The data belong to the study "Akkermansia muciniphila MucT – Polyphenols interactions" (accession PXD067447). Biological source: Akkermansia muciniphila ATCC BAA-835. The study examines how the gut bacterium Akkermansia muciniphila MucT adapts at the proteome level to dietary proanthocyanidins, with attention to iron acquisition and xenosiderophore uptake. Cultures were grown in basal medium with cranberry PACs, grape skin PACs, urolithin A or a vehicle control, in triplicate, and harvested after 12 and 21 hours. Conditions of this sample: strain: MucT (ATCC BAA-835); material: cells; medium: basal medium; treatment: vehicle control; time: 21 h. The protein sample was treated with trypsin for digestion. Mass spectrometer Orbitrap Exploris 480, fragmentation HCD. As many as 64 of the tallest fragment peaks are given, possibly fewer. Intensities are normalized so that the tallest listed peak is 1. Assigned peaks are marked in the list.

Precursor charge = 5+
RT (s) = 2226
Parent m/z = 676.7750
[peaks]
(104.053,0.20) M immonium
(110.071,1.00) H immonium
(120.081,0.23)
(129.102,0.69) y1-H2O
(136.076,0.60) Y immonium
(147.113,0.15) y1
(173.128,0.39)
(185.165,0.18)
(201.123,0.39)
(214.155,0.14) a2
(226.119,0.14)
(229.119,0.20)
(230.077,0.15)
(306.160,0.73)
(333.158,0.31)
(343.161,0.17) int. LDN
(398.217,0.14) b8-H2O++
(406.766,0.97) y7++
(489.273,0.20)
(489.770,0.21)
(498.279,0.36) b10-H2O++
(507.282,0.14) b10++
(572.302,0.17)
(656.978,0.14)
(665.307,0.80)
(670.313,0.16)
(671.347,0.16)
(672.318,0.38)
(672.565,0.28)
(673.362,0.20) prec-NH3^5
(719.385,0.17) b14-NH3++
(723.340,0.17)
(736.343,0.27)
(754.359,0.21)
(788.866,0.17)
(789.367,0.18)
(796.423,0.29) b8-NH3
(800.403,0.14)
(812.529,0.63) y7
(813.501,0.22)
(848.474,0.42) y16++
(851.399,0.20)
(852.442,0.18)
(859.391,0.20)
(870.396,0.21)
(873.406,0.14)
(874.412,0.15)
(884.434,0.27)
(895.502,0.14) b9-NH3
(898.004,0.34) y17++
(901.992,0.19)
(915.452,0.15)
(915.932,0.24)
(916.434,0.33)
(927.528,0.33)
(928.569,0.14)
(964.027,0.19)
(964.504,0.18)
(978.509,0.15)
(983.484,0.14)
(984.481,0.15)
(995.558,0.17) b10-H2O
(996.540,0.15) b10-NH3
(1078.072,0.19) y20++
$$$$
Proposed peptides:
- QLVKTGADVTVLDNMVYGHAGALVDPEVKLVK (confidence 0.60)
Probably mixed in: EADKPFYLYMSHYAIHAPFDMR (4+, m/z 676.32): y2 at 306.160, y5 at 665.307, y6 at 736.343, b7 at 851.399, y7 at 873.406